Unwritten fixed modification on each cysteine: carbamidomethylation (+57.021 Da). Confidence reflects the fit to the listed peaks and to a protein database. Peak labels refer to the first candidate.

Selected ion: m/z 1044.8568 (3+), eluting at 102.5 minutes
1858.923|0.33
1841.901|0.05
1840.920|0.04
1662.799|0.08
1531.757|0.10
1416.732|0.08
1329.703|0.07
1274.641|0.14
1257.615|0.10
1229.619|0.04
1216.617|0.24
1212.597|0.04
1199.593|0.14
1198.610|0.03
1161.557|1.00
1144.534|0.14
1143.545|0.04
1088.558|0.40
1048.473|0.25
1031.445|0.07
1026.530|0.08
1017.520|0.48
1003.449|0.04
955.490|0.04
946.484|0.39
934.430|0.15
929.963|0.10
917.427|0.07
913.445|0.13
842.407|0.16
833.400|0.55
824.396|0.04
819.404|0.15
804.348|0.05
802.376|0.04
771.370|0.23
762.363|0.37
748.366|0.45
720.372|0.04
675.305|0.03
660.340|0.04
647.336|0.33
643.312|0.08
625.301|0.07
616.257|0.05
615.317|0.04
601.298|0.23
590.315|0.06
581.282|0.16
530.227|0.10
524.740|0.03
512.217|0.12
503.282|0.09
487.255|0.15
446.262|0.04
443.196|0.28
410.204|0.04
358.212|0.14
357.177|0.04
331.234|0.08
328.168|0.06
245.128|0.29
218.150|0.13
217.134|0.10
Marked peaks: 217.134 a2; 218.150 y2; 245.128 b2; 328.168 internal PVM; 331.234 y3; 357.177 internal IEN; 358.212 b3; 443.196 internal PVMD; 446.262 y4; 487.255 b4; 503.282 y5; 530.227 internal PVMDS; 590.315 y6; 601.298 b5; 643.312 internal PVMDSL; 647.336 y7; 720.372 a6; 748.366 b6; 762.363 y8; 802.376 b7-NH3; 819.404 b7; 833.400 y9; 929.963 y19++; 934.430 b8; 946.484 y10; 1017.520 y11; 1031.445 b9-NH3; 1048.473 b9; 1088.558 y12; 1143.545 b10-H2O; 1144.534 b10-NH3; 1161.557 b10; 1198.610 y13-H2O; 1199.593 y13-NH3; 1216.617 y13; 1257.615 b11-NH3; 1274.641 b11; 1329.703 y14; 1416.732 y15; 1531.757 y16; 1662.799 y17; 1840.920 y19-H2O; 1841.901 y19-NH3; 1858.923 y19
Suggested sequence: (+26)-FAIENFADNLLPVMDSLQAALADGSGDIAK
Confidence in the match: 60%

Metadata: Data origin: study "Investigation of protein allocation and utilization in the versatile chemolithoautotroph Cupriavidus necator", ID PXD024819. The sample comes from Cupriavidus necator H16. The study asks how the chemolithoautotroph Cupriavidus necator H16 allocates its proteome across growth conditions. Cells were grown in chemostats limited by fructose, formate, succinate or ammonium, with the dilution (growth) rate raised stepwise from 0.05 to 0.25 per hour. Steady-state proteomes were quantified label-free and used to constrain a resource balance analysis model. Conditions of this sample: strain: H16 (DSM 428); genome: GCA_000009285.2; material: whole cells; setting: chemostat steady state; medium: minimal medium, ammonium limitation (fructose carbon source); dilution rate: 0.20 per hour. Proteolytic enzyme: trypsin. Setup: Q Exactive HF, HCD.